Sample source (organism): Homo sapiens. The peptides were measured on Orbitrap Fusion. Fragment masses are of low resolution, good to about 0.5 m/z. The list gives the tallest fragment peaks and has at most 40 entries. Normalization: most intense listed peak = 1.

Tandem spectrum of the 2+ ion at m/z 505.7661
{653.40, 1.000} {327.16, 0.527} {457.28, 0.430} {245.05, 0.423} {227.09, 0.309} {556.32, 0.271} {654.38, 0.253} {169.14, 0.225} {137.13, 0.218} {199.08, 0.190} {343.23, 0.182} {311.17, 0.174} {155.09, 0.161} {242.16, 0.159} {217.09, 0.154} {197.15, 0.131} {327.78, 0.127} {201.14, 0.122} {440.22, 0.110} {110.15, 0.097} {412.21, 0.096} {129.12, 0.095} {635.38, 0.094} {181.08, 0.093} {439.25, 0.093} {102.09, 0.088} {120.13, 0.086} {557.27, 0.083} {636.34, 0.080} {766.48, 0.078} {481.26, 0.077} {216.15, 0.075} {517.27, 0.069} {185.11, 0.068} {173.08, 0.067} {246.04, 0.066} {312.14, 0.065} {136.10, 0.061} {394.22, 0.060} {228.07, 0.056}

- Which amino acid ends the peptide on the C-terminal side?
  Lysine, written K.

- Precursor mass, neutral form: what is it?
  Subtract 1.00728 from the m/z and multiply the result by 2: 1009.518 Da.

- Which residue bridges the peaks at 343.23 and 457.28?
  The two peaks differ by 114.05; this matches asparagine (N), residue mass 114.04.

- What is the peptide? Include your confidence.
  - EDLPVNTSK(+8.01), firm

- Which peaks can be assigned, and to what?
  a1 (102.09), y1-H2O (137.13), y1 (155.09), a2 (217.09), b2-H2O (227.09), y2 (242.16), b2 (245.05), y6^2 (327.16), y3 (343.23), y4-H2O (439.25), y4-NH3 (440.22), y4 (457.28), y5 (556.32), y5+i (557.27), y6-H2O (635.38), y6 (653.40), y6+i (654.38), y7 (766.48)

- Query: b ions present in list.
  b2.

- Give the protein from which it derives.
  Protein LYRIC (MTDH, Q86UE4), residues 471 to 479.

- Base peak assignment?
  m/z 653.40: y6, the last 6 residues (PVNTSK), charge 1+.